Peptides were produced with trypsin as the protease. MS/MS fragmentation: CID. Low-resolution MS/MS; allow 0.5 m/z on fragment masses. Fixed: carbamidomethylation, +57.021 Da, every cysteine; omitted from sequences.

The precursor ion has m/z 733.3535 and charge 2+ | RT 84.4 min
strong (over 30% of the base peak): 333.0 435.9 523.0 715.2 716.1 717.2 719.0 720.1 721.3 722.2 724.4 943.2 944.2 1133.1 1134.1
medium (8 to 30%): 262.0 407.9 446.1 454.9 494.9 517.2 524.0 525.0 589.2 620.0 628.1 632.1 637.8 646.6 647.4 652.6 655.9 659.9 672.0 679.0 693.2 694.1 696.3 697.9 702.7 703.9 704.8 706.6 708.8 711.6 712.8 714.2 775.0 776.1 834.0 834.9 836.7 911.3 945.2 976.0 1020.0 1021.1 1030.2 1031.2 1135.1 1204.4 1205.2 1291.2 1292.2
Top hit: [+42.0106]-MDFSPLTDAIASR [very strong]
Formula: C63H100N16O22S
Mass error: +0.4 ppm
Intensity explained: 47%
Bond coverage: 11 of 12
Precursor neutral mass: 1464.692 Da
Residues the ladder does not order: L6-T7
Peak assignments:
262.0 → y2 +SR
333.0 → y3 +A
446.1 → y4 +I
517.2 → y5 +A
632.1 → y6 +D
943.2 → y9 +PLT
1030.2 → y10 +S
589.2 → y11²⁺ +F
646.6 → y12²⁺ +D
435.9 → b3 +[+42.0106]-MDF
523.0 → b4 +S
620.0 → b5 +P
834.0 → b7 +LT
1020.0 → b9 +DA
1133.1 → b10 +I
1204.4 → b11 +A
1291.2 → b12 +S
407.9 → a3
494.9 → a4
724.4 → precursor-H2O²⁺
524.0 → b4 isotope
944.2 → y9 isotope
1031.2 → y10 isotope
1134.1 → b10 isotope